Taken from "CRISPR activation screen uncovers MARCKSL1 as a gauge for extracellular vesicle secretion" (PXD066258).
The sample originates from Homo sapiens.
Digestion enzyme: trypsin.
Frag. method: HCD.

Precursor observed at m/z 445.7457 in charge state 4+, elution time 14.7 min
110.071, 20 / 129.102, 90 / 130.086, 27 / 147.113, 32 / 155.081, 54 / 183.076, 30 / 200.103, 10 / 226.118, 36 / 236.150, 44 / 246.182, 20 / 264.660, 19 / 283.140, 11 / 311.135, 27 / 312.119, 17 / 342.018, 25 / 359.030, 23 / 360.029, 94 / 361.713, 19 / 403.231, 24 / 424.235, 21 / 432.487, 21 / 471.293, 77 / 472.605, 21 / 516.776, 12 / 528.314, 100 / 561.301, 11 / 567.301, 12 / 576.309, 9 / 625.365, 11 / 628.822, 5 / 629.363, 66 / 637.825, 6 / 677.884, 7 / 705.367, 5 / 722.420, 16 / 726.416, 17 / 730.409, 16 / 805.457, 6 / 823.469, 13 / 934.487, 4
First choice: QAEPPKKEAATTGPQVK 99%
Modified residues: none; Theoretical neutral mass: 1778.9527 Da; Intensity explained: 69%; Cleavages seen: 9 of 16; Protein match: Zinc finger CCCH domain-containing protein 18 (ZC3H18, Q86VM9); Position in protein: 494-510; Protein's organism: Homo sapiens; Precursor neutral mass: 1778.954 Da; Stretches of unproven order: Q1-A2, P5-A10, P14-Q15
Labelled peaks: 129.102: y1-H2O, 130.086: y1-NH3, 147.113: y1, 155.081: int(GP), 183.076: b2-NH3, 200.103: b2, 226.118: int(PQ), 236.150: y4²⁺, 246.182: y2, 264.660: y5²⁺, 283.140: int(GPQ), 311.135: b3-H2O, 312.119: b3-NH3, 471.293: y4, 516.776: b10-H2O²⁺, 528.314: y5, 567.301: b11-H2O²⁺, 576.309: b11²⁺, 625.365: int(PKKEAA), 629.363: y6, 677.884: y13²⁺, 726.416: y14²⁺, 730.409: y7